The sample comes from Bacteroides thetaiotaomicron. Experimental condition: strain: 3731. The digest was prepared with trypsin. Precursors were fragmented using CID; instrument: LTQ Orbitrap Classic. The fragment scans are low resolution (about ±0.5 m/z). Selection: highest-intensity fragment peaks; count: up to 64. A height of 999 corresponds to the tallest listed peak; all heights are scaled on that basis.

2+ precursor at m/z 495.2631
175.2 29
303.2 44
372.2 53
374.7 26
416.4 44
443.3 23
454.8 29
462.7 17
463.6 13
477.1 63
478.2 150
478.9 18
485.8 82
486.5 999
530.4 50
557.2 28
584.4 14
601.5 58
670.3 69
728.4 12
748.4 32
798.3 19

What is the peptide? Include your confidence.
1) QLM[Oxidation]ANLQR, confident, 99%

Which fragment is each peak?
mz,ion
175.2,y1
303.2,y2
372.2,b3-NH3
374.7,y6^2
416.4,y3
443.3,b4-NH3
486.5,precursor-H2O^2
530.4,y4
557.2,b5-NH3
584.4,y5-NH3
601.5,y5
670.3,b6-NH3
748.4,y6

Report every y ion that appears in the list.
y1, y2, y3, y4, y5 and y6.

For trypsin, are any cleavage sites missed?
None were missed.

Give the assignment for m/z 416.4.
What appears at m/z 416.4 is y3, namely the last 3 residues (LQR), charge 1+.